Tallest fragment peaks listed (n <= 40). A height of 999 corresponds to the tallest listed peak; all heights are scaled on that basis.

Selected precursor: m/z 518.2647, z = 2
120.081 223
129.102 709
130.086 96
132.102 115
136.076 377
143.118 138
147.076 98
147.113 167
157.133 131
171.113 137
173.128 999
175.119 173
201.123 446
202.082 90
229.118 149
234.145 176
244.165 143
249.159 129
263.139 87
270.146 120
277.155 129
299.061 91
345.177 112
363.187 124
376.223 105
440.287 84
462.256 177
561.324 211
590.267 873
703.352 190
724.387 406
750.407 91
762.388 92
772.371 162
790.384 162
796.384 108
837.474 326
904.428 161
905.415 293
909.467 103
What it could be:
1. RFGNDLSNL (0.98)
Modified residues: none; Calculated monoisotopic mass: 1034.5145 Da; Precursor mass error: +0.3 ppm; Share of listed intensity explained: 24%; Bonds covered: 4 of 8; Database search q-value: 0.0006; Protein: Alpha-1,4 glucan phosphorylase (Ferpe_1806, H9UEB6); Residues: 310-318; Precursor neutral mass: 1034.515 Da; Specificity: one end was not made by the enzyme; Order taken from the database: R1-D5
Labelled peaks:
120.081: imm(F)
132.102: y1
229.118: y2-NH3
590.267: b5
703.352: b6
762.388: a7
772.371: b7-H2O
790.384: b7
904.428: b8

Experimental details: Biological source: Fervidobacterium pennivorans DSM 9078. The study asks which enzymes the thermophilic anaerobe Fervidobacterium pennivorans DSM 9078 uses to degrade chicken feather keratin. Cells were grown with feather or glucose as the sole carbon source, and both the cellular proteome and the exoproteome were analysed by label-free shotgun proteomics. The proteins were cleaved with trypsin. Analysis was carried out on Orbitrap Exploris 480.